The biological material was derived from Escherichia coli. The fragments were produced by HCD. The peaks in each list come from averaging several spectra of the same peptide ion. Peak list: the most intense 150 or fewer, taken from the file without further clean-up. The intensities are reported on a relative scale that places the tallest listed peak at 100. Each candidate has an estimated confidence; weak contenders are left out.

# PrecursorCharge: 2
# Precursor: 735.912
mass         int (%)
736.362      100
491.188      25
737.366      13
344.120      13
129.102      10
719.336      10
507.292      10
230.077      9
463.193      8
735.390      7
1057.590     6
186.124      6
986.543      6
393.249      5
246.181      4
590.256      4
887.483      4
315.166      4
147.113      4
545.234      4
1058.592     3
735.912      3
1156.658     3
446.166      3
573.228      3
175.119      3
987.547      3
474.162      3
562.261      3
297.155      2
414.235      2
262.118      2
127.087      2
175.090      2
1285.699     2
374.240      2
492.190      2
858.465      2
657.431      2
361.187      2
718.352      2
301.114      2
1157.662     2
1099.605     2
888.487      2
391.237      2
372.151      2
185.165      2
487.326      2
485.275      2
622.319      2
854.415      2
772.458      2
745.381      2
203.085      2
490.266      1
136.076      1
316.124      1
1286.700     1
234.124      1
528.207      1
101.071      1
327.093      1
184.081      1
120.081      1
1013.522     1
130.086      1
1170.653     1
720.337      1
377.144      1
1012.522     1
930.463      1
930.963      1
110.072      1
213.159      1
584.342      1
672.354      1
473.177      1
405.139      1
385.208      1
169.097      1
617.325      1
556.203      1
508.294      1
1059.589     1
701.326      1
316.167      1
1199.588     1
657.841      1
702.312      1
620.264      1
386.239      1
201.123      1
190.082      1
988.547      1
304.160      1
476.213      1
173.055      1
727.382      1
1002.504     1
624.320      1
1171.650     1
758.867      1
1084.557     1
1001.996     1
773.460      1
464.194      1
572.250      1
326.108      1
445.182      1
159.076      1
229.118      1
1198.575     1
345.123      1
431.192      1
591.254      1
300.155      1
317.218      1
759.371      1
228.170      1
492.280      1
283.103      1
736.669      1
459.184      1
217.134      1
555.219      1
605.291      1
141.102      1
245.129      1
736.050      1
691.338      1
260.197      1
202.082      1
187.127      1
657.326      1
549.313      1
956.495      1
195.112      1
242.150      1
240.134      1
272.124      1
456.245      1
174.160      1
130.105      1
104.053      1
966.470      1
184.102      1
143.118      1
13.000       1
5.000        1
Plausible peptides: {"GKEVAVDDGILGGLK": 0.99}
Monoisotopic mass: 1469.8090 Da
Intensity explained: 21%
Cleavages seen: 12 of 14
Protein's organism: Escherichia coli
Peak identities: 129.102 [y(1)-18]; 130.086 [y(1)-17]; 130.105 [y(1)-18 13C]; 147.113 [y(1)]; 169.097 [b(2)-17]; 186.124 [b(2)]; 187.127 [b(2) 13C]; 260.197 [y(2)]; 297.155 [b(3)-18]; 300.155 [int. EVA]; 315.166 [b(3)]; 316.167 [b(3) 13C]; 317.218 [y(3)]; 374.240 [y(4)]; 385.208 [int. VAVD]; 386.239 [a(4)]; 414.235 [b(4)]; 485.275 [b(5)]; 487.326 [y(5)]; 584.342 [b(6)]; 657.431 [y(7)]; 735.912 [parent(2+)]; 772.458 [y(8)]; 773.460 [y(8) 13C]; 887.483 [y(9)]; 888.487 [y(9) 13C]; 986.543 [y(10)]; 987.547 [y(10) 13C]; 988.547 [y(10) 13C2]; 1057.590 [y(11)]; 1058.592 [y(11) 13C]; 1059.589 [y(11) 13C2]; 1156.658 [y(12)]; 1157.662 [y(12) 13C]; 1285.699 [y(13)]; 1286.700 [y(13) 13C]